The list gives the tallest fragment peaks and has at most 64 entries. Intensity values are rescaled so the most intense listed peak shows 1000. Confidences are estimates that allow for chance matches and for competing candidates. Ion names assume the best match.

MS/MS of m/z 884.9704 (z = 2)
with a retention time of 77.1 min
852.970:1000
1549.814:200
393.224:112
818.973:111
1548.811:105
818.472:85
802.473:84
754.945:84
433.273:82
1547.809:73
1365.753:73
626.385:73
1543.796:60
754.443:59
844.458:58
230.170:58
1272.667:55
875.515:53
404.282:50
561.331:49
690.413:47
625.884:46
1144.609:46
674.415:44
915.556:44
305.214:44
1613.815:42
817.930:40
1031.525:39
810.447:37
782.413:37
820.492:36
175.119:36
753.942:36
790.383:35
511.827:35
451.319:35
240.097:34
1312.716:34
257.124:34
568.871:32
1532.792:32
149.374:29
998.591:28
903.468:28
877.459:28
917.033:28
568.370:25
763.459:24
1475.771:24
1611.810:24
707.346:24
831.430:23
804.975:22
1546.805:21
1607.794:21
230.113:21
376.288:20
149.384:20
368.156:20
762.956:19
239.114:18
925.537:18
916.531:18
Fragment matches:
175.119	y1
393.224	y3
707.346	y6
433.273	b1
561.331	b2
674.415	b3
802.473	b4
915.556	b5
790.383	y7-CH4SO
903.468	y8-CH4SO
1031.525	y9-CH4SO
1144.609	y10-CH4SO
1272.667	y11-CH4SO
998.591	b6-CH4SO
1312.716	b9-CH4SO
852.970	p-CH4SO^2
305.214	whole tag
Top candidate: (+304.21)-QQLQLM(+15.99)AQDAFR - high, 90%
Modifications: a TMTpro tag on the N-terminus and oxidation on M6
Theoretical neutral mass: 1767.9262 Da
Precursor mass error: +0.0 ppm
Share of listed intensity explained: 46%
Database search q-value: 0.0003
Species: Homo sapiens
Order taken from the database: A7-D9, A10-F11

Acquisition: The sample was taken from Homo sapiens. The sample: strain: GSC456; material: glioblastoma stem cells; health: glioblastoma; fraction: 04. The digesting enzyme was trypsin. Which instrument and fragmentation? Orbitrap Fusion Lumos and HCD.